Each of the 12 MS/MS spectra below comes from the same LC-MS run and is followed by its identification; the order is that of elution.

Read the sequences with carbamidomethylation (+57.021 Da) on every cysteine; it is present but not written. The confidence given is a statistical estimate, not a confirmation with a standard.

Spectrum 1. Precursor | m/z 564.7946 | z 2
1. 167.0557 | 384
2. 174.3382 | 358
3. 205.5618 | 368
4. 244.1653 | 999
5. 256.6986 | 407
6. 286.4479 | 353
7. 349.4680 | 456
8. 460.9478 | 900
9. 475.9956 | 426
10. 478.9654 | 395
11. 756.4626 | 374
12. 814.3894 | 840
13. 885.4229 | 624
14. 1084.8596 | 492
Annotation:
m/z 244.1653: y2 +PK
m/z 814.3894: b6
m/z 885.4229: b7 +A
Likeliest peptide: HDRYEIAPK
ID confidence: very likely
Modified residues: none | Monoisotopic mass: 1127.5724 Da | Explained intensity: 33% | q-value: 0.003 | Species: Aquifex aeolicus

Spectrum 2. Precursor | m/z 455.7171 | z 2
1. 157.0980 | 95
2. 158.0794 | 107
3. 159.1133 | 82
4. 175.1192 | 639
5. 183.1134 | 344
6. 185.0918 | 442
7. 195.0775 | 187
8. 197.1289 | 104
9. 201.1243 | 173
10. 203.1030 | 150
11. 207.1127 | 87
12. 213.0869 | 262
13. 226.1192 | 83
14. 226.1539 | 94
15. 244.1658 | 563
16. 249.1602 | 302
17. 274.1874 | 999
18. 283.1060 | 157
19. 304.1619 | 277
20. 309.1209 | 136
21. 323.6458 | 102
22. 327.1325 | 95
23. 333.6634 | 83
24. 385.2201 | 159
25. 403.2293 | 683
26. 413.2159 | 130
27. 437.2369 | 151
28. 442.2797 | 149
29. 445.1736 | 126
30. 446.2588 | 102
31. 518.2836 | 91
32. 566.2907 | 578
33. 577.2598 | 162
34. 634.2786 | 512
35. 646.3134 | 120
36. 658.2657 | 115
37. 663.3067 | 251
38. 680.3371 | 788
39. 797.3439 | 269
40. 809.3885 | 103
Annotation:
m/z 175.1192: y1 +R
m/z 274.1874: y2 +V
m/z 403.2293: y3 +E
m/z 566.2907: y4 +Y
m/z 680.3371: y5 +N
m/z 385.2201: y3-H2O
m/z 663.3067: y5-NH3
m/z 213.0869: b2-H2O
m/z 327.1325: b3-H2O
m/z 203.1030: a2
Likeliest peptide: ETNYEVR
ID confidence: near certain
Modified residues: none | Monoisotopic mass: 909.4192 Da | Explained intensity: 46% | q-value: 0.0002 | Species: Aquifex aeolicus

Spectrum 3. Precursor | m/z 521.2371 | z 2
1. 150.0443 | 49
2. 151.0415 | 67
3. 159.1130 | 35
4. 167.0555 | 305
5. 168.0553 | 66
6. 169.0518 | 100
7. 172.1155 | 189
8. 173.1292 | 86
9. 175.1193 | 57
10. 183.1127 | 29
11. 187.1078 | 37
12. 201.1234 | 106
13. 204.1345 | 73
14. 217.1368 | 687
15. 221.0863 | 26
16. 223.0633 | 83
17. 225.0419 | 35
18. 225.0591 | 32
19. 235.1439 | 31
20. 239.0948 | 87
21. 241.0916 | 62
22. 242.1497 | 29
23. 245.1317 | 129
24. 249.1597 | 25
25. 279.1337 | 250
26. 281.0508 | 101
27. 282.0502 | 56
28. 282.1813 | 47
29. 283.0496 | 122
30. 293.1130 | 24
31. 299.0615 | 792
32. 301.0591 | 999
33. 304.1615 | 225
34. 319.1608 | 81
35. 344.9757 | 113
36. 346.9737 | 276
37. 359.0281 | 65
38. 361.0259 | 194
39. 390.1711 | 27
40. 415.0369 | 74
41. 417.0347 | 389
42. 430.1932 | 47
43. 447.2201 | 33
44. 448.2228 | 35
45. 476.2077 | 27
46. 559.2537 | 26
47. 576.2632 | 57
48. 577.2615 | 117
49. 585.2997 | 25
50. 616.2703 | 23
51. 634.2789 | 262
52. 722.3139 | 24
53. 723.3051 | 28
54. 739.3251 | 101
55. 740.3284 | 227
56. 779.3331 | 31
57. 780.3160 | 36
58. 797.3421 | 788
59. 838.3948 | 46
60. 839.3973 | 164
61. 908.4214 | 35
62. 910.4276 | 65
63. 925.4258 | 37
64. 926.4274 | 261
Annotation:
m/z 175.1193: y1 +R
m/z 304.1615: y2 +E
m/z 476.2077: y4 +GD
m/z 577.2615: y5 +T
m/z 634.2789: y6 +G
m/z 797.3421: y7 +Y
m/z 910.4276: y8 +I
m/z 245.1317: b2 +MI
m/z 616.2703: y6-H2O
m/z 779.3331: y7-H2O
m/z 780.3160: y7-NH3
m/z 390.1711: y7-H2O++
m/z 217.1368: a2
Likeliest peptide: MIYGTGDER
ID confidence: near certain
Modified residues: none | Monoisotopic mass: 1040.4597 Da | Explained intensity: 28% | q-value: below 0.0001 | Species: Aquifex aeolicus
Apparently also in the isolation window: ISVYEQDGK, charge 2, m/z 519.76; its peaks: b2 201.1234, y2 204.1345, y3 319.1608, y4 447.2201, y5 576.2632, y6 739.3251, y7 838.3948, y8 925.4258

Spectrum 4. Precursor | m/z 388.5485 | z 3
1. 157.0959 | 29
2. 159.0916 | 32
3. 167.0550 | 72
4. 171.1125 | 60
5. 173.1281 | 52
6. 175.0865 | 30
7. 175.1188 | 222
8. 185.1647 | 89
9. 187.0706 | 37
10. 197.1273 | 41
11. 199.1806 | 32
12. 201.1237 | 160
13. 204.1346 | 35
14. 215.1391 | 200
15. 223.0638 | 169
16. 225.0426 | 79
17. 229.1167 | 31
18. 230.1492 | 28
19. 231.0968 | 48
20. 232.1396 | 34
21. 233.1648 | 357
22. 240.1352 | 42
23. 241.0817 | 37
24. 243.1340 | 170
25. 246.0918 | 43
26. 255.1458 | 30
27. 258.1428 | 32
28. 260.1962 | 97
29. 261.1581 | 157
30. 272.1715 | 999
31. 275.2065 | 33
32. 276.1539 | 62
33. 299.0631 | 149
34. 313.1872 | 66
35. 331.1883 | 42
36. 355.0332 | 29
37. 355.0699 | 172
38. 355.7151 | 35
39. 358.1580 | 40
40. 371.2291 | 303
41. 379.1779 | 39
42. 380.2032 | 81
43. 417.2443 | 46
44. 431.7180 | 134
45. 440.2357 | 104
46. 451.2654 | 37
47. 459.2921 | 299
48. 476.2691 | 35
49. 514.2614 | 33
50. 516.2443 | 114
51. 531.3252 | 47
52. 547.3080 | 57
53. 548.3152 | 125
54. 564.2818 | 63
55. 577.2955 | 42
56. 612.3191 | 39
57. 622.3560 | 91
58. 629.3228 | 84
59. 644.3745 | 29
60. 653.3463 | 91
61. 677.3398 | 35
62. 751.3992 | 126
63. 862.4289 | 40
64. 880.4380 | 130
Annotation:
m/z 275.2065: y2 +KK
m/z 459.2921: y4 +PS
m/z 230.1492: y4++
m/z 622.3560: y5 +Y
m/z 751.3992: y6 +E
m/z 880.4380: y7 +E
m/z 171.1125: b2 +GL
m/z 862.4289: y7-H2O
m/z 431.7180: y7-H2O++
Likeliest peptide: GLIEEYPSKK
ID confidence: very likely
Modified residues: none | Monoisotopic mass: 1162.6234 Da | Explained intensity: 15% | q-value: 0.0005 | Species: Aquifex aeolicus

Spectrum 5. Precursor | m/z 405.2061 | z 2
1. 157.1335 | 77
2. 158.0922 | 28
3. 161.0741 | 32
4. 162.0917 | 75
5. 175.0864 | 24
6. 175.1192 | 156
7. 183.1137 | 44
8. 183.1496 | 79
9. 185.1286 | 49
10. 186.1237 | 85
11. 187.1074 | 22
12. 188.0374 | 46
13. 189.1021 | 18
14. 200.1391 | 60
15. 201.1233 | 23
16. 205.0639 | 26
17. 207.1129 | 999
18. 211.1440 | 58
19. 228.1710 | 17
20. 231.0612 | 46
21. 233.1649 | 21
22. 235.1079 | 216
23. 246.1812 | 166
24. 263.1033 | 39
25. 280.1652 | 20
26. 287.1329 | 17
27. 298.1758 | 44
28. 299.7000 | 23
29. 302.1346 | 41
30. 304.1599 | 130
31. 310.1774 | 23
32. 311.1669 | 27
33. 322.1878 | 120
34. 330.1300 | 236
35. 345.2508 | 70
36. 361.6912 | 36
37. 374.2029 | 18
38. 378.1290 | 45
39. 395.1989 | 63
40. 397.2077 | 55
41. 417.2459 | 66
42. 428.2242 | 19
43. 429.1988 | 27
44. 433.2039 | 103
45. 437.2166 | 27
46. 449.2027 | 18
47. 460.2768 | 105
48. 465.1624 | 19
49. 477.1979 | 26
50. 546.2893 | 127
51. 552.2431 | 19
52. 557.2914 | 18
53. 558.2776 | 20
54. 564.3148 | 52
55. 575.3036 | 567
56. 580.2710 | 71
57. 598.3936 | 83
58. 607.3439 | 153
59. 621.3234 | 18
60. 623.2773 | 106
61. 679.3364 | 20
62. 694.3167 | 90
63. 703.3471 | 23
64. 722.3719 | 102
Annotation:
m/z 246.1812: y2 +VK
m/z 345.2508: y3 +V
m/z 460.2768: y4 +D
m/z 575.3036: y5 +D
m/z 722.3719: y6 +F
m/z 361.6912: y6++
m/z 235.1079: b2 +SF
m/z 465.1624: b4 +DD
m/z 228.1710: y2-H2O
m/z 557.2914: y5-H2O
m/z 558.2776: y5-NH3
m/z 207.1129: a2
m/z 231.0612: internal DD
m/z 263.1033: internal FD
m/z 330.1300: internal DDV
m/z 378.1290: internal FDD
m/z 429.1988: internal DDVV
m/z 477.1979: internal FDDV
Likeliest peptide: SFDDVVK
ID confidence: near certain
Modified residues: none | Monoisotopic mass: 808.3967 Da | Explained intensity: 52% | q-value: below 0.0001 | Species: Aquifex aeolicus
Apparently also in the isolation window: LAADDFR, charge 2, m/z 404.20; its peaks: y1 175.1192, b2 185.1286, y2 322.1878, y3 437.2166, y4 552.2431, y5 623.2773, y6 694.3167

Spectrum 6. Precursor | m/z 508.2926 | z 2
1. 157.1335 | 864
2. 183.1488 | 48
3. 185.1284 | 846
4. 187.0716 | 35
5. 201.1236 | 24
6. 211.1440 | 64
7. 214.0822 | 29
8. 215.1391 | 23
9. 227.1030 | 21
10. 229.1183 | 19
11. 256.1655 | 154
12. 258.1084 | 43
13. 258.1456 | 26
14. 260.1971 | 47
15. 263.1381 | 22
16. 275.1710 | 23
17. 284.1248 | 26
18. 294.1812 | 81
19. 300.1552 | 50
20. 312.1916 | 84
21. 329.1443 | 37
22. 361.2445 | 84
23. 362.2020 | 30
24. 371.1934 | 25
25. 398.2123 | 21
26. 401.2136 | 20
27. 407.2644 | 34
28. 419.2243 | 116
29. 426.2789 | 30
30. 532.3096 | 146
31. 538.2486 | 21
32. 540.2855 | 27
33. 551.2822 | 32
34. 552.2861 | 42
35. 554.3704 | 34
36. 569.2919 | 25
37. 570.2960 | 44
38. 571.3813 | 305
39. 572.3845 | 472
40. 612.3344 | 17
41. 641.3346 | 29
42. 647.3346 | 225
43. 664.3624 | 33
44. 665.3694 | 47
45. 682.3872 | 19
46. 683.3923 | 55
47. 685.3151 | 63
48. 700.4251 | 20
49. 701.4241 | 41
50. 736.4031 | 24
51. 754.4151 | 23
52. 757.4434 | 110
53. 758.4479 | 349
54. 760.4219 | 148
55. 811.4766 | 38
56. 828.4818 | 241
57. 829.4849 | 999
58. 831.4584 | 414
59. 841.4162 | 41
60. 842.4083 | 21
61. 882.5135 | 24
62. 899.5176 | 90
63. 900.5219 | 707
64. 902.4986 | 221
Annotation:
m/z 275.1710: y2 +QK
m/z 362.2020: y3 +S
m/z 419.2243: y4 +G
m/z 532.3096: y5 +I
m/z 647.3346: y6 +D
m/z 760.4219: y7 +L
m/z 831.4584: y8 +A
m/z 902.4986: y9 +A
m/z 185.1284: b2 +LA
m/z 256.1655: b3 +A
m/z 258.1456: y2-NH3
m/z 401.2136: y4-H2O
m/z 157.1335: a2
m/z 201.1236: internal LD-CO
m/z 229.1183: internal LD
m/z 300.1552: internal ALD
m/z 371.1934: internal AALD
Likeliest peptide: LAALDIGSQK
ID confidence: near certain
Modified residues: none | Monoisotopic mass: 1014.5710 Da | Explained intensity: 42% | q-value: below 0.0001 | Species: Aquifex aeolicus
Apparently also in the isolation window: IAAGEPLTIK, charge 2, m/z 506.81; its peaks: y2 260.1971, y3 361.2445, y5 571.3813, y6 700.4251, y7 757.4434, y8 828.4818, y9 899.5176

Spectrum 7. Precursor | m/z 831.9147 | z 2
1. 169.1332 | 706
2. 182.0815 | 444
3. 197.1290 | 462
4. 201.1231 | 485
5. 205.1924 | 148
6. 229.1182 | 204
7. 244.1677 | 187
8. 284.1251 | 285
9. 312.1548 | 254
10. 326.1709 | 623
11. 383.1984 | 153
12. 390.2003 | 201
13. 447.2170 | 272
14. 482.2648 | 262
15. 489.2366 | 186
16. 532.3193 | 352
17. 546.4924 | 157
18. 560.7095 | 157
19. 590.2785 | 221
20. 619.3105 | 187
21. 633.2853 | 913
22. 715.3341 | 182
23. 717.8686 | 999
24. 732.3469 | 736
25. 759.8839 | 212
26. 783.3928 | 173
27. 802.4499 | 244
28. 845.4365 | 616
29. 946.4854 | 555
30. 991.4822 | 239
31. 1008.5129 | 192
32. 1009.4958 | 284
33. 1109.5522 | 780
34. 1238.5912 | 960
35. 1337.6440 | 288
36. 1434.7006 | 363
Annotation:
m/z 390.2003: y3 +NEK
m/z 447.2170: y4 +G
m/z 633.2853: y6 +GE
m/z 732.3469: y7 +V
m/z 845.4365: y8 +I
m/z 946.4854: y9 +T
m/z 1109.5522: y10 +Y
m/z 1238.5912: y11 +E
m/z 1337.6440: y12 +V
m/z 1434.7006: y13 +P
m/z 717.8686: y13++
m/z 229.1182: b2 +EV
m/z 326.1709: b3 +P
m/z 715.3341: y7-NH3
m/z 201.1231: a2
m/z 169.1332: internal VP-CO
m/z 197.1290: internal VP
m/z 489.2366: internal PVEY
m/z 590.2785: internal PVEYT
Likeliest peptide: EVPVEYTIVGEGNEK
ID confidence: near certain
Modified residues: none | Monoisotopic mass: 1661.8148 Da | Explained intensity: 71% | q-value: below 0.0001 | Species: Aquifex aeolicus

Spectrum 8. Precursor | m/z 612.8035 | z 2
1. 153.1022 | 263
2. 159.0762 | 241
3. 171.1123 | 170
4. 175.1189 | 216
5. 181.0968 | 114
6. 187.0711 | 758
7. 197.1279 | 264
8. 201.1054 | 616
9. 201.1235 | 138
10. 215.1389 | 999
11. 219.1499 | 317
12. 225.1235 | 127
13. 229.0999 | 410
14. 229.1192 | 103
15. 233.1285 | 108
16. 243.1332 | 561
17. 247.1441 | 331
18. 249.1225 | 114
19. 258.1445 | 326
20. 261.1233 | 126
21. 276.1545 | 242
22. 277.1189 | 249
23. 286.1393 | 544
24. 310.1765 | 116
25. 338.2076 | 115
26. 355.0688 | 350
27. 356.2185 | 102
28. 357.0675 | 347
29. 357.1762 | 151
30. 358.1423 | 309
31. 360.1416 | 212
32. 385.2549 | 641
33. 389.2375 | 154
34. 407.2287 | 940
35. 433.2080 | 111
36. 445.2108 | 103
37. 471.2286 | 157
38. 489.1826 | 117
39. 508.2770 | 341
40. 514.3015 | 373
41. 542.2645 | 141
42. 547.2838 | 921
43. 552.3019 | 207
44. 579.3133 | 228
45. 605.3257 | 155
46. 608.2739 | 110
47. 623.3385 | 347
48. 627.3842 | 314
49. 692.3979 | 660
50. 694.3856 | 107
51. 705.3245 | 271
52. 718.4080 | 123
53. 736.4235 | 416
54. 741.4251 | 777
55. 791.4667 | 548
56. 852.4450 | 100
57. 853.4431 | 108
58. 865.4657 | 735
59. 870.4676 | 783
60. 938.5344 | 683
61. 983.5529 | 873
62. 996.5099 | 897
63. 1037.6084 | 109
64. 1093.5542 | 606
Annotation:
m/z 276.1545: y2 +EK
m/z 389.2375: y3 +I
m/z 552.3019: y4 +Y
m/z 623.3385: y5 +A
m/z 736.4235: y6 +L
m/z 865.4657: y7 +E
m/z 996.5099: y8 +M
m/z 1093.5542: y9 +P
m/z 547.2838: y9++
m/z 229.0999: b2 +MP
m/z 360.1416: b3 +M
m/z 489.1826: b4 +E
m/z 258.1445: y2-H2O
m/z 605.3257: y5-H2O
m/z 718.4080: y6-H2O
m/z 201.1054: a2
m/z 358.1423: internal PME
m/z 445.2108: internal MELA
m/z 471.2286: internal PMEL
m/z 542.2645: internal PMELA
m/z 705.3245: internal PMELAY
Likeliest peptide: MPMELAYIEK
ID confidence: near certain
Modified residues: none | Monoisotopic mass: 1223.5930 Da | Explained intensity: 34% | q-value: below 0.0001 | Species: Aquifex aeolicus
Apparently also in the isolation window: EILENLEPIR, charge 2, m/z 613.34; its peaks: y1 175.1189, b2 243.1332, b3 356.2185, y3 385.2549, y5 627.3842, y6 741.4251, y7 870.4676, y8 983.5529

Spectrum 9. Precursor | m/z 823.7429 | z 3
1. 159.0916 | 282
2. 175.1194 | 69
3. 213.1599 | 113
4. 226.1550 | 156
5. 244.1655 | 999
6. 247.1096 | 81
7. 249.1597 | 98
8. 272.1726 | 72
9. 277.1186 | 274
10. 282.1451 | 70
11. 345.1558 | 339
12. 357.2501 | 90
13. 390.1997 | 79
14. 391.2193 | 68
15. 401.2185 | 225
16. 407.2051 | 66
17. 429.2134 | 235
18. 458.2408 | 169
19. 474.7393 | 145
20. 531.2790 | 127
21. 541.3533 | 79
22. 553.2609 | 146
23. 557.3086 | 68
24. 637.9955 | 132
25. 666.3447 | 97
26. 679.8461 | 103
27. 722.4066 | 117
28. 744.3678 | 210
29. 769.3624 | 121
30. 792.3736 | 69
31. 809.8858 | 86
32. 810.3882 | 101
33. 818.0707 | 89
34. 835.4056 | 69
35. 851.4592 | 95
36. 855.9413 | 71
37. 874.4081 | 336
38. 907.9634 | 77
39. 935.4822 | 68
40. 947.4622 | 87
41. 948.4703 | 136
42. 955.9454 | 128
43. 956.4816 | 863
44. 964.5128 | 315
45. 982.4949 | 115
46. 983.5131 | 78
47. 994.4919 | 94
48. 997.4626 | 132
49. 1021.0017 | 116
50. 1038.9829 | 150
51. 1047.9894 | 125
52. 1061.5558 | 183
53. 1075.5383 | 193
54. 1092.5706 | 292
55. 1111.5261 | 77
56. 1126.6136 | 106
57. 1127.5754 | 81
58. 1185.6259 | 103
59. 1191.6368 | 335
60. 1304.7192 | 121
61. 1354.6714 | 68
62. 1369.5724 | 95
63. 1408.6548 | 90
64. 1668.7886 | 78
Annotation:
m/z 244.1655: y2 +PK
m/z 357.2501: y3 +L
m/z 722.4066: y6 +YTT
m/z 851.4592: y7 +E
m/z 982.4949: y8 +M
m/z 1111.5261: y9 +E
m/z 1408.6548: y12 +PAE
m/z 907.9634: y15++ +HRL
m/z 956.4816: y16++ +P
m/z 1021.0017: y17++ +E
m/z 282.1451: b3 +[Gln->pyro-Glu]-QGI
m/z 429.2134: b4 +F
m/z 792.3736: b7 +EPH
m/z 948.4703: b8 +R
m/z 474.7393: b8++
m/z 1061.5558: b9 +L
m/z 531.2790: b9++
m/z 679.8461: b12++ +PAE
m/z 744.3678: b13++ +E
m/z 809.8858: b14++ +M
m/z 874.4081: b15++ +E
m/z 955.9454: b16++ +Y
m/z 226.1550: y2-H2O
m/z 997.4626: b17-H2O++
m/z 1047.9894: b18-H2O++
m/z 401.2185: a4
m/z 818.0707: parent-NH3+++
m/z 277.1186: internal FE
m/z 390.1997: internal IFE
m/z 391.2193: internal PHR
m/z 810.3882: b14++ iso1
Likeliest peptide: [Gln->pyro-Glu]-QGIFEPHRLPAEEMEYTTLPK
ID confidence: near certain
Modified residues: cyclisation to pyroglutamate on the N-terminus | Monoisotopic mass: 2468.2046 Da | Explained intensity: 57% | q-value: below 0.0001 | Species: Aquifex aeolicus

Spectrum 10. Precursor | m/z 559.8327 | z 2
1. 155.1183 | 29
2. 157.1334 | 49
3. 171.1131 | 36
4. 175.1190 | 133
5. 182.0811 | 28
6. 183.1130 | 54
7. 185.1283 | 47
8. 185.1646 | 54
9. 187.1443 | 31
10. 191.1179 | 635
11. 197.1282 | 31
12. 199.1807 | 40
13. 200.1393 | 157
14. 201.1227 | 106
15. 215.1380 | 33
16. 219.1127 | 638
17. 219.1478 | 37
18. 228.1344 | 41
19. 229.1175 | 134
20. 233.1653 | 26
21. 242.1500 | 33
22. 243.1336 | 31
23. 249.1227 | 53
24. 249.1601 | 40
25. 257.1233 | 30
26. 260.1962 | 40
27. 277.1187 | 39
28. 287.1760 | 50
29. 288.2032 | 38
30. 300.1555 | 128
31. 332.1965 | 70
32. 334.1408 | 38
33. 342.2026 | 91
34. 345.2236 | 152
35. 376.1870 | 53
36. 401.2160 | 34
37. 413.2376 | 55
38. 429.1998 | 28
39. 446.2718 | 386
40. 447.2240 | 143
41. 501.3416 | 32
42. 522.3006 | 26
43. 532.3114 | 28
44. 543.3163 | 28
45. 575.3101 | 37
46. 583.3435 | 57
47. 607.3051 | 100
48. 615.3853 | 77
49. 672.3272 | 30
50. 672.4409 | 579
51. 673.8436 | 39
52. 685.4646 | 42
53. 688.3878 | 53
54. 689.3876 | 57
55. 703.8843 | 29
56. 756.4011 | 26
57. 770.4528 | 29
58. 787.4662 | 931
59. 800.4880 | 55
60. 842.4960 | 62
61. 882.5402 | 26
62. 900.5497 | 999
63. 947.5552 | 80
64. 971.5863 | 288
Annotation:
m/z 175.1190: y1 +R
m/z 288.2032: y2 +I
m/z 345.2236: y3 +G
m/z 446.2718: y4 +T
m/z 672.4409: y6 +LL
m/z 787.4662: y7 +D
m/z 900.5497: y8 +L
m/z 971.5863: y9 +A
m/z 219.1127: b2 +FA
m/z 332.1965: b3 +L
m/z 447.2240: b4 +D
m/z 882.5402: y8-H2O
m/z 191.1179: a2
m/z 157.1334: internal AL-CO
m/z 171.1131: internal GI
m/z 185.1283: internal AL
m/z 187.1443: internal LT-CO
m/z 197.1282: internal LT-H2O
m/z 201.1227: internal LD-CO
m/z 215.1380: internal LT
m/z 229.1175: internal LD
m/z 300.1555: internal ALD
m/z 342.2026: internal LDL
m/z 413.2376: internal ALDL
Likeliest peptide: FALDLLTGIR
ID confidence: near certain
Modified residues: none | Monoisotopic mass: 1117.6495 Da | Explained intensity: 76% | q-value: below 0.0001 | Species: Aquifex aeolicus

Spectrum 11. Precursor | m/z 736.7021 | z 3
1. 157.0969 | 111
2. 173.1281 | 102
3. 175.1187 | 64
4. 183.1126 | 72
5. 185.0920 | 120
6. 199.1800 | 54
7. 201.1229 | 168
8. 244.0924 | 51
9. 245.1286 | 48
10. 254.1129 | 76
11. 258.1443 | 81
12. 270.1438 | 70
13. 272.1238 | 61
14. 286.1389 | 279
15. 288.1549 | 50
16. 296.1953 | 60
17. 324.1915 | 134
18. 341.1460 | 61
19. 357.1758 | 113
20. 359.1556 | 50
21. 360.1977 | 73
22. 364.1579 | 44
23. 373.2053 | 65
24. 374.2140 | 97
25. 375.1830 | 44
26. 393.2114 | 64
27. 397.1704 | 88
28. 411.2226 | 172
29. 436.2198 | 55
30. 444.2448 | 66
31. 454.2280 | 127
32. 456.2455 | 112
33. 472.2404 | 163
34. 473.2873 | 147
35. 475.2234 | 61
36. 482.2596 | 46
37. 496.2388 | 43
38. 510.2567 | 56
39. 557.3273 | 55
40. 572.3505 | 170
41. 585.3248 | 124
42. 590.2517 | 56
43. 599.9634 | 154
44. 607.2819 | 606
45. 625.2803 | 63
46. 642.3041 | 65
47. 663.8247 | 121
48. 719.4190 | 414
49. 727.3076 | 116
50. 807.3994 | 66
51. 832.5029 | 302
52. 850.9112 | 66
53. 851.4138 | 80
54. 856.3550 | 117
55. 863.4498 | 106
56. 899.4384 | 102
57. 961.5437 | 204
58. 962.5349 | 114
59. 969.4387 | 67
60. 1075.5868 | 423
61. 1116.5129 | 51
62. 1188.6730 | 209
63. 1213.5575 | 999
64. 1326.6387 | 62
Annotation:
m/z 175.1187: y1 +R
m/z 360.1977: y3 +AN
m/z 475.2234: y4 +D
m/z 590.2517: y5 +D
m/z 727.3076: y6 +H
m/z 364.1579: y6++
m/z 856.3550: y7 +E
m/z 969.4387: y8 +L
m/z 1116.5129: y9 +F
m/z 1213.5575: y10 +P
m/z 607.2819: y10++
m/z 1326.6387: y11 +I
m/z 663.8247: y11++
m/z 807.3994: y14++ +SSL
m/z 850.9112: y15++ +S
m/z 899.4384: y16++ +P
m/z 324.1915: b3 +[Gln->pyro-Glu]-QVI
m/z 411.2226: b4 +S
m/z 393.2114: b4-H2O
m/z 183.1126: a2
m/z 296.1953: a3
m/z 157.0969: internal SP-CO
m/z 173.1281: internal IS-CO
m/z 185.0920: internal SP
m/z 201.1229: internal IS
m/z 245.1286: internal PF
m/z 254.1129: internal SPS-H2O
m/z 270.1438: internal SSL-H2O
m/z 272.1238: internal SPS
m/z 288.1549: internal SSL
m/z 359.1556: internal SPSS
m/z 472.2404: internal PSSSL
m/z 585.3248: internal PSSSLI
m/z 851.4138: y15++ iso1
Likeliest peptide: [Gln->pyro-Glu]-QVISPSSSLIPFLEHDDANR
ID confidence: near certain
Modified residues: cyclisation to pyroglutamate on the N-terminus | Monoisotopic mass: 2207.0859 Da | Explained intensity: 53% | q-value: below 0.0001 | Species: Aquifex aeolicus

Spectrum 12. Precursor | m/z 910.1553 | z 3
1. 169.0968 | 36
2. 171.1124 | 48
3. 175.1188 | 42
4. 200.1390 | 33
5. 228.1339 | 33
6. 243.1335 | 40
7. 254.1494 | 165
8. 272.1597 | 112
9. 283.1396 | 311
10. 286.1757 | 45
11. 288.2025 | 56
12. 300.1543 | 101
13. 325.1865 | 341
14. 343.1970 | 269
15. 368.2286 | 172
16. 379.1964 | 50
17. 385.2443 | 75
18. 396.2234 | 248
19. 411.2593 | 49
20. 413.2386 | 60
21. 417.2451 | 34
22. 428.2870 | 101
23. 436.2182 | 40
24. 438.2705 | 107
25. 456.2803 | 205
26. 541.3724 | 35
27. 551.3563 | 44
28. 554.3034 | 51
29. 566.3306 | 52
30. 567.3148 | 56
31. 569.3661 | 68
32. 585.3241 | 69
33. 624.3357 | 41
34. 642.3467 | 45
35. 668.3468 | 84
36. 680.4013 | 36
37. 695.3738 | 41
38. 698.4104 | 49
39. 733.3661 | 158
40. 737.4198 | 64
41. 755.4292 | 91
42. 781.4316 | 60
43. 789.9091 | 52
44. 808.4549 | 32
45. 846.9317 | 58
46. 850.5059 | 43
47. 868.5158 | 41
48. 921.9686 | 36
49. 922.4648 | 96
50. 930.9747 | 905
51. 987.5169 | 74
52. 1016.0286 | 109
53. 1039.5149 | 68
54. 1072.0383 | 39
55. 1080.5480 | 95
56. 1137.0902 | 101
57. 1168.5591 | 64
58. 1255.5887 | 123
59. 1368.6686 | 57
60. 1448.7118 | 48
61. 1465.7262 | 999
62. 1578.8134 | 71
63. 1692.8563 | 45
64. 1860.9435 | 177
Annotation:
m/z 175.1188: y1 +R
m/z 288.2025: y2 +L
m/z 417.2451: y3 +E
m/z 554.3034: y4 +H
m/z 668.3468: y5 +N
m/z 781.4316: y6 +I
m/z 1039.5149: y8 +EE
m/z 1168.5591: y9 +E
m/z 1255.5887: y10 +S
m/z 1368.6686: y11 +L
m/z 1465.7262: y12 +P
m/z 733.3661: y12++
m/z 1578.8134: y13 +L
m/z 789.9091: y13++
m/z 1692.8563: y14 +N
m/z 846.9317: y14++
m/z 1860.9435: y16 +PA
m/z 930.9747: y16++
m/z 987.5169: y17++ +I
m/z 1016.0286: y18++ +G
m/z 1080.5480: y19++ +E
m/z 1137.0902: y20++ +L
m/z 171.1124: b2 +GL
m/z 272.1597: b3 +T
m/z 343.1970: b4 +A
m/z 456.2803: b5 +I
m/z 569.3661: b6 +L
m/z 698.4104: b7 +E
m/z 755.4292: b8 +G
m/z 868.5158: b9 +I
m/z 1448.7118: y12-NH3
m/z 921.9686: y16-H2O++
m/z 922.4648: y16-NH3++
m/z 1072.0383: y19-NH3++
m/z 254.1494: b3-H2O
m/z 325.1865: b4-H2O
m/z 438.2705: b5-H2O
m/z 551.3563: b6-H2O
m/z 680.4013: b7-H2O
m/z 737.4198: b8-H2O
m/z 850.5059: b9-H2O
m/z 428.2870: a5
m/z 541.3724: a6
m/z 169.0968: internal PA
m/z 200.1390: internal NL-CO
m/z 228.1339: internal NL
m/z 243.1335: internal LE
m/z 283.1396: internal PAN
m/z 286.1757: internal LTA
m/z 300.1543: internal LEG
m/z 396.2234: internal IPAN
m/z 411.2593: internal LPLS
m/z 413.2386: internal ILEG
Likeliest peptide: GLTAILEGIPANLPLSEEEINHELR
ID confidence: near certain
Modified residues: none | Monoisotopic mass: 2727.4443 Da | Explained intensity: 91% | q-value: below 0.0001 | Species: Aquifex aeolicus

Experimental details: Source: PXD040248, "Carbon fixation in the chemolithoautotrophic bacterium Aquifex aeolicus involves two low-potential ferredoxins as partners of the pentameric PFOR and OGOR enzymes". Taxon: Aquifex aeolicus. Proteins were proteolysed with trypsin. Instrument: Q Exactive (fragmentation by HCD).